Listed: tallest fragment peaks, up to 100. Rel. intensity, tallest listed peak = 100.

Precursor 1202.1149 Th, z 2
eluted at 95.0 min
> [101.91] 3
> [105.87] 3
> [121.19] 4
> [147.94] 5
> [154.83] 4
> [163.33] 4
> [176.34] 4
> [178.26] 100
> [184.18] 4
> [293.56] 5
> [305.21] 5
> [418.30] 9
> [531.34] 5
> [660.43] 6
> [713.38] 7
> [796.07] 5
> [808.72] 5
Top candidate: (tmtpro)-LLETTAEEQQQDFMFLR
Probability correct: 0.60
Other contenders: none
Matched peaks: 305.21 is intact tag | 418.30 is b1 | 660.43 is b3 | 713.38 is y5

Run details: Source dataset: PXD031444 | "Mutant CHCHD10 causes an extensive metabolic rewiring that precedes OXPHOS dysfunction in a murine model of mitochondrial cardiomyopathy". The biological source of the sample is Mus musculus. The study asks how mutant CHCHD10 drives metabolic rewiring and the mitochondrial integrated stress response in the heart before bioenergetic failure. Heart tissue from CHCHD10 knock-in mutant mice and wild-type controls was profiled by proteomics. The sample: material: heart. Cleaved with trypsin. For these measurements the instrument was Orbitrap Fusion Lumos and fragmentation was done by HCD.